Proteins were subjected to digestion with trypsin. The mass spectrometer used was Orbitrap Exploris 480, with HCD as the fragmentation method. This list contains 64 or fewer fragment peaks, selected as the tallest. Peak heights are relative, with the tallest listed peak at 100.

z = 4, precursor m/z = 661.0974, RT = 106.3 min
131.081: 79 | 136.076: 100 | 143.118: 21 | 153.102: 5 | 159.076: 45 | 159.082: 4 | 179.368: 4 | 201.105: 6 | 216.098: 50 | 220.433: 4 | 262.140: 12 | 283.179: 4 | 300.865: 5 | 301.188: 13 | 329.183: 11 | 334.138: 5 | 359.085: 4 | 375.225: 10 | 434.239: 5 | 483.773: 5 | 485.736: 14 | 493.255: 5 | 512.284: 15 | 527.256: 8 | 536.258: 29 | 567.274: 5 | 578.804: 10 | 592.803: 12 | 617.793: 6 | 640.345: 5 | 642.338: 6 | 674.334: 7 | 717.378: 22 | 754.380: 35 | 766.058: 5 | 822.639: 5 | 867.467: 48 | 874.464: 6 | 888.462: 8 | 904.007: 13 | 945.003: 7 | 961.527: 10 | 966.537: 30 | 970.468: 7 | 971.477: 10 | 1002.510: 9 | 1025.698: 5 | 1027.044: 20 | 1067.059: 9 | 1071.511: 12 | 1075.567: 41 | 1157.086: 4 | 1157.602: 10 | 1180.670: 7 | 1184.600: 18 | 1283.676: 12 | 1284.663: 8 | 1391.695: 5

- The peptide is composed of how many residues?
  The peptide is 23 residues long.

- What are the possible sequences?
  SAGLYPMDERLLDTLVLNQHLDK [99%]

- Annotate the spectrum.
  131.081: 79 [a2] | 136.076: 100 [immonium Y] | 143.118: 21 [?] | 153.102: 5 [?] | 159.076: 45 [b2] | 159.082: 4 [?] | 179.368: 4 [?] | 201.105: 6 [?] | 216.098: 50 [b3] | 220.433: 4 [?] | 262.140: 12 [y2] | 283.179: 4 [?] | 300.865: 5 [?] | 301.188: 13 [a4] | 329.183: 11 [b4] | 334.138: 5 [?] | 359.085: 4 [?] | 375.225: 10 [y3] | 434.239: 5 [y7 2+] | 483.773: 5 [y8 2+] | 485.736: 14 [?] | 493.255: 5 [internal LNQH] | 512.284: 15 [y4] | 527.256: 8 [?] | 536.258: 29 [?] | 567.274: 5 [?] | 578.804: 10 [?] | 592.803: 12 [?] | 617.793: 6 [?] | 640.345: 5 [y5] | 642.338: 6 [?] | 674.334: 7 [?] | 717.378: 22 [y18 3+] | 754.380: 35 [y6] | 766.058: 5 [?] | 822.639: 5 [?] | 867.467: 48 [y7] | 874.464: 6 [?] | 888.462: 8 [?] | 904.007: 13 [y15 2+] | 945.003: 7 [?] | 961.527: 10 [y16 2+] | 966.537: 30 [y8] | 970.468: 7 [?] | 971.477: 10 [?] | 1002.510: 9 [?] | 1025.698: 5 [?] | 1027.044: 20 [y17 2+] | 1067.059: 9 [y18-NH3 2+] | 1071.511: 12 [?] | 1075.567: 41 [y18 2+] | 1157.086: 4 [?] | 1157.602: 10 [?] | 1180.670: 7 [y10] | 1184.600: 18 [?] | 1283.676: 12 [?] | 1284.663: 8 [?] | 1391.695: 5 [?]

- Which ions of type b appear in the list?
  b2, b3 and b4.

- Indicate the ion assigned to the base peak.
  The peak at m/z 136.076 is assigned to immonium Y, which represents the immonium ion of tyrosine.